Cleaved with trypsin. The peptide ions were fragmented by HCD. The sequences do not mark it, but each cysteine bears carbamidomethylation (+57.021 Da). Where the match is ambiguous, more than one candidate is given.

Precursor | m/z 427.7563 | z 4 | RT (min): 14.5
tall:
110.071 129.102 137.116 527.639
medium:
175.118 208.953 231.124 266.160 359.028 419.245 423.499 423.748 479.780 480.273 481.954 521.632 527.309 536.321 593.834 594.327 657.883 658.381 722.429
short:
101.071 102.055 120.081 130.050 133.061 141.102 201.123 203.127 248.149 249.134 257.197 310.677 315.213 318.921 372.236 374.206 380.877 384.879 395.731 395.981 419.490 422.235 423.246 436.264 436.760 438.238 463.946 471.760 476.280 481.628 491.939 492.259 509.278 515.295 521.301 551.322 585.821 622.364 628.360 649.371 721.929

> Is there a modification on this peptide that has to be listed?
No, nothing to report.

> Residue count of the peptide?
A total of 14 residues.

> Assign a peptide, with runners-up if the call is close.
KHKKDISQNKRAVR [99%]

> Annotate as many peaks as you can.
{"110.071": "Imm-H", "527.639": "y13^3 13C", "527.309": "y13^3", "479.780": "y8^2", "536.321": "y9^2", "658.381": "y11^2 13C", "657.883": "y11^2", "423.748": "precursor-NH3^4 13C", "593.834": "y10^2", "423.499": "precursor-NH3^4", "175.118": "y1", "266.160": "b2", "419.245": "b7^2", "722.429": "y12^2 13C", "248.149": "b2-H2O", "395.981": "y13^4 13C", "721.929": "y12^2", "649.371": "y11-NH3^2", "395.731": "y13^4", "249.134": "b2-NH3", "101.071": "Imm-Q", "315.213": "y5^2", "372.236": "y6^2", "436.264": "y7^2", "509.278": "internal-HKKD", "310.677": "b5-NH3^2"}